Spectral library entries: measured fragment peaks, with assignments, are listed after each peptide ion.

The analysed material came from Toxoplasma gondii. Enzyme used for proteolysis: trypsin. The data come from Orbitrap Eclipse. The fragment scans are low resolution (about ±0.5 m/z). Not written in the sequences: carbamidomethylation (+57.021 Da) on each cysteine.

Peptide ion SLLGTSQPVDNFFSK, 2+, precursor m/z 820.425
(120.06 | 135) <Imm-F>
(129.06 | 127) <y1-H2O+>
(147.10 | 99) <y1+>
(173.12 | 361) <a2+>
(185.09 | 146)
(201.15 | 385) <b2+>
(234.16 | 127) <y2+>
(272.21 | 123)
(284.25 | 120)
(334.17 | 104)
(341.27 | 130)
(381.27 | 130) <y3+>
(428.33 | 89)
(446.32 | 105)
(454.32 | 166) <b5-H2O+>
(523.47 | 109)
(528.30 | 101) <y4+>
(542.35 | 101)
(543.34 | 132)
(573.41 | 120)
(642.40 | 223) <y5+>
(669.46 | 96) <b7-H2O+>
(708.53 | 114)
(720.76 | 100) <y13++>
(757.50 | 219) <y6+>
(802.78 | 99)
(953.62 | 1000) <y8+>
(954.60 | 743) <y8+ isotope>
(955.63 | 182)
(1064.66 | 129) <y9-NH3+>
(1168.67 | 215) <y10+>
(1169.69 | 118) <y10+ isotope>
(1170.64 | 89)
(1194.78 | 136)
(1195.70 | 121)
(1212.65 | 142)
(1213.77 | 128)
(1326.88 | 255) <y12+>
(1327.79 | 180) <y12+ isotope>
(1440.89 | 88)
ID confidence: almost certain, 99%

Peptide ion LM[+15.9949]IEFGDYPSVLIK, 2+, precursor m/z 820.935
(147.11 | 109) <y1+>
(169.16 | 100)
(180.05 | 692)
(187.18 | 133)
(197.11 | 120)
(215.12 | 108)
(233.18 | 104) <a2+>
(243.20 | 88) <b2-H2O+>
(244.08 | 144)
(260.37 | 93) <y2+>
(261.18 | 1000) <b2+>
(262.02 | 121)
(326.11 | 113)
(343.16 | 81)
(351.23 | 158)
(373.38 | 190) <y3+>
(374.27 | 261) <b3+>
(390.22 | 176)
(397.29 | 89)
(475.28 | 94) <a4+>
(503.32 | 144) <b4+>
(510.29 | 95)
(549.36 | 292)
(550.38 | 148)
(656.50 | 453) <y6+>
(657.47 | 94) <y6+ isotope>
(670.44 | 82)
(732.53 | 106)
(789.28 | 125)
(849.62 | 82)
(991.67 | 522) <y9+>
(992.70 | 280) <y9+ isotope>
(1008.59 | 83)
(1069.29 | 94)
(1138.76 | 594) <y10+>
(1139.76 | 309) <y10+ isotope>
(1267.77 | 410) <y11+>
(1268.76 | 179)
(1380.91 | 491) <y12+>
(1381.84 | 257)
ID confidence: almost certain, 99%

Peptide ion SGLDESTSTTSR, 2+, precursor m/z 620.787
(86.03 | 292) <Imm-L/I>
(129.03 | 172)
(144.96 | 110) <b2+>
(175.20 | 423) <y1+>
(245.07 | 124)
(258.21 | 154) <b3+>
(284.30 | 92)
(355.22 | 102) <b4-H2O+>
(373.15 | 164) <b4+>
(376.25 | 596)
(449.53 | 102)
(463.00 | 126)
(464.28 | 102) <y4+>
(465.48 | 98)
(474.38 | 161) <a5+>
(491.30 | 149)
(492.39 | 408) <y9++>
(502.07 | 104) <b5+>
(507.39 | 94)
(526.50 | 132)
(543.28 | 125)
(551.26 | 193) <y5+>
(586.35 | 126)
(591.47 | 98)
(600.24 | 144)
(602.34 | 140)
(603.40 | 1000)
(604.37 | 300)
(611.36 | 96)
(612.48 | 286)
(622.98 | 197)
(652.43 | 286) <y6+>
(672.48 | 98) <b7-H2O+>
(739.51 | 405) <y7+>
(740.51 | 171) <y7+ isotope>
(771.27 | 93)
(868.55 | 314) <y8+>
(965.58 | 124) <y9-H2O+>
(983.55 | 398) <y9+>
(984.46 | 224) <y9+ isotope>
ID confidence: almost certain, 99%

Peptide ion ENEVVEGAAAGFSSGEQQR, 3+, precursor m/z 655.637
(120.02 | 685) <Imm-F>
(129.07 | 152)
(175.09 | 151) <y1+>
(187.14 | 427) <b3++>
(226.18 | 163) <b2-H2O+>
(355.18 | 225) <b3-H2O+>
(373.16 | 164) <b3+>
(414.71 | 218) <b8++>
(450.17 | 176) <b9++>
(454.30 | 237) <b4-H2O+>
(472.26 | 151) <b4+>
(553.28 | 194) <b5-H2O+>
(559.68 | 151)
(617.35 | 486) <y5+>
(618.37 | 192) <y5+ isotope>
(627.44 | 157)
(639.34 | 195)
(642.39 | 150)
(646.97 | 179)
(674.42 | 191)
(688.57 | 156)
(701.35 | 155)
(704.30 | 604) <y6+>
(705.23 | 217) <y6+ isotope>
(755.34 | 152)
(757.40 | 223) <b7+>
(767.06 | 201)
(772.14 | 155)
(791.48 | 1000) <y7+>
(792.42 | 359) <y7+ isotope>
(801.34 | 167)
(831.50 | 150)
(938.58 | 229) <y8+>
(939.56 | 180)
(995.50 | 579) <y9+>
(996.55 | 364) <y9+ isotope>
(1066.58 | 240) <y10+>
(1094.63 | 234)
(1095.60 | 275)
(1096.59 | 166)
ID confidence: almost certain, 99%